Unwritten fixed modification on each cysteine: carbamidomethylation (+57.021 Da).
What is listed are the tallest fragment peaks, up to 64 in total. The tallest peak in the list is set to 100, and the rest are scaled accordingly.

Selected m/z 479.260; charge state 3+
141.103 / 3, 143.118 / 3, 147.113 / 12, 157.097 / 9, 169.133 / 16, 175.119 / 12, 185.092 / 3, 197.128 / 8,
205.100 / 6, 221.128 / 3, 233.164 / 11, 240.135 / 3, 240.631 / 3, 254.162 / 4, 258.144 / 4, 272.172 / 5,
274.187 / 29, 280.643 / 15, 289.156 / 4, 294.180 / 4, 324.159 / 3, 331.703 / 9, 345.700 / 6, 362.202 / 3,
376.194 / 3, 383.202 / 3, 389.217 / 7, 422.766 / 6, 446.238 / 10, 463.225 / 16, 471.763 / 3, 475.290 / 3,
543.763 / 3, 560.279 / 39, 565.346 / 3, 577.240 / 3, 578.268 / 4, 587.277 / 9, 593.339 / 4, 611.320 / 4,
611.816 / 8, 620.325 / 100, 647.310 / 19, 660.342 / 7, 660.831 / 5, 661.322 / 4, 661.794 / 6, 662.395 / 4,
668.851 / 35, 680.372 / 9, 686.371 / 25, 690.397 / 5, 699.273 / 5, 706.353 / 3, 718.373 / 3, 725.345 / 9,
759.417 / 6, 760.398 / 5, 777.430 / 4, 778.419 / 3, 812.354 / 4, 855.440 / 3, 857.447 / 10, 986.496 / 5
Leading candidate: VPPREPLSPSNSR 99%
Calculated monoisotopic mass: 1434.7579 Da
Cleavages seen: 11 of 12
Source protein: ERBB receptor feedback inhibitor 1 (ERRFI1, Q9UJM3)
Residues: 319-331
Protein's organism: Homo sapiens
Matched peaks: {"y1": 175.119, "y3": 376.194, "y4": 463.225, "y5": 560.279, "y5^2+": 280.643, "y6": 647.310, "y6^2+": 324.159, "y7": 760.398, "y8": 857.447, "y9": 986.496, "y11^2+": 620.325, "y12^2+": 668.851, "y12^3+": 446.238, "b2": 197.128, "b3": 294.180, "y11-18^2+": 611.320, "y11-17^2+": 611.816, "y12-17^2+": 660.342, "a2": 169.133, "SP-28 internal": 157.097, "SP internal": 185.092, "PR internal": 254.162, "PRE internal": 383.202, "PREPL internal": 593.339, "PREPLS internal": 680.372, "PPREPL internal": 690.397}

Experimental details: Sample: Homo sapiens. Peptides were produced with trypsin as the protease. Dissociation method: HCD.